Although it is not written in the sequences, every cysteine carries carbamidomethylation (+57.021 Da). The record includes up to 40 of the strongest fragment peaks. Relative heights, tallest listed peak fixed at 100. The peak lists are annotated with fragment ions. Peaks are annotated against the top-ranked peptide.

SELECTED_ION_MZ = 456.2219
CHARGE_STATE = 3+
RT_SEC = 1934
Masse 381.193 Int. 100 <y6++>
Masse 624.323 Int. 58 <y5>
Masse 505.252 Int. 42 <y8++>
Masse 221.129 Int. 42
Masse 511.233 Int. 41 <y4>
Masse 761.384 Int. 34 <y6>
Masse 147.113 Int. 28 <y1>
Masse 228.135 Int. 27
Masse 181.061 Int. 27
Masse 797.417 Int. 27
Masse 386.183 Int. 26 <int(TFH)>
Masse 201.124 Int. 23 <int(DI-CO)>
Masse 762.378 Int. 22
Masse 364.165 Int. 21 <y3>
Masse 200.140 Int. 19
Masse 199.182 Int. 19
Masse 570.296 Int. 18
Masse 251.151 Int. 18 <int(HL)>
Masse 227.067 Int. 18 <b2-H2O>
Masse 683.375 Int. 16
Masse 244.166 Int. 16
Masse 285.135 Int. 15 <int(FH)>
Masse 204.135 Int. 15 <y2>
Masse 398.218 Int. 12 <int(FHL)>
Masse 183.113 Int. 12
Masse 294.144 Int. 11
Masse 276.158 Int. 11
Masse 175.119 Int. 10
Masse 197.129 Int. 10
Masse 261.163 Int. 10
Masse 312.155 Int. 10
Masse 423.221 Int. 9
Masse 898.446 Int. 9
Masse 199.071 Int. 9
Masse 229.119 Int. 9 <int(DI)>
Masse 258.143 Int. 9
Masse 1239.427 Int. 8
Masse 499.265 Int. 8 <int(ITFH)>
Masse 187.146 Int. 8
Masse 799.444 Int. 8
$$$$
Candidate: EDITFHLFCGK 0.99
Chemical formula: C62H91N15O18S
Bonds covered: 7 of 10
Observed mass: 1365.644 Da
Order not shown by the fragments: E1-I3, T4-F5

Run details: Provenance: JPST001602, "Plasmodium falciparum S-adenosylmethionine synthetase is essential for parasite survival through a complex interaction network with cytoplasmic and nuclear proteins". Sample conditions: organism: Plasmodium falciparum; strain: NF54; extract: streptavidin pull-down of biotinylated proteins; method: nanoLC-MS/MS Orbitrap Exploris 480 DDA positive mode. The proteins underwent trypsin digestion. Fragmented by HCD.